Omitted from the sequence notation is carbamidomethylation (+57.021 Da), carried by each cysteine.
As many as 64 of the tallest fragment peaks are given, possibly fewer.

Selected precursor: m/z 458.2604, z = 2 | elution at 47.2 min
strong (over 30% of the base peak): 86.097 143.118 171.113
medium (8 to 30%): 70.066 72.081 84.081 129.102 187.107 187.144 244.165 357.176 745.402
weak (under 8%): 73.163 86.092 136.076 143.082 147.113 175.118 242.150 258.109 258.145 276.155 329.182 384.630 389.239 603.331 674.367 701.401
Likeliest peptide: GLAADVIEK (0.99)
Mods: none | Elemental formula: C40H70N10O14 | Precursor error: -1.1 ppm | Bond coverage: 6 of 8 | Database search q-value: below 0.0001 | Stretches of unproven order: G1-L2, D5-V6
Annotation:
a2: 143.118
immonium L/I: 86.097
b2: 171.113
y7: 745.402
y1-H2O: 129.102
immonium V: 72.081
immonium K-NH3: 84.081
AADV internal: 357.176
y6: 674.367
y1: 147.113
AAD internal: 258.109
y5: 603.331
y3: 389.239
y2: 276.155
AA internal: 143.082
y2-H2O: 258.145
b3: 242.150

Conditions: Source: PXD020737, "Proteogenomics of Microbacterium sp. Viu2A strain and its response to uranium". Organism(s): Microbacterium sp. The protein sample was treated with trypsin for digestion. The instrument was Q Exactive HF.